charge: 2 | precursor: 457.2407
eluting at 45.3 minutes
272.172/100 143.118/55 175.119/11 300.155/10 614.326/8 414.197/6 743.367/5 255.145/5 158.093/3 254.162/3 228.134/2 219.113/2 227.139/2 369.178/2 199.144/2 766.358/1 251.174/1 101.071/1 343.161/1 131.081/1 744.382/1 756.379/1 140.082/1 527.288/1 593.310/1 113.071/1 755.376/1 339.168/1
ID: (cam)-IENLDPR
Reliability: fairly high
Close rivals: -
Mods: carbamidomethylation on the N-terminus
Elemental formula: C38H64N12O14
Theoretical neutral mass: 912.4665 Da
Precursor error: +0.4 ppm
Bond coverage: 5 of 6
Protein's organism: Homo sapiens
Neutral mass: 912.467 Da
Stretches of unproven order: L4-D5
Ion assignments:
143.118 → a(1)
158.093 → y(1)-NH3
175.119 → y(1)
228.134 → internal NL
254.162 → y(2)-H2O
255.145 → y(2)-NH3
272.172 → y(2)
300.155 → b(2)
343.161 → internal NLD
414.197 → b(3)
614.326 → y(5)
743.367 → y(6)

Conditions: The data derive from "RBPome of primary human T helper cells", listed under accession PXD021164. The sample analysed here came from Homo sapiens. Digestion protease: trypsin. Fragment spectra were generated by HCD and measured on Q Exactive HF.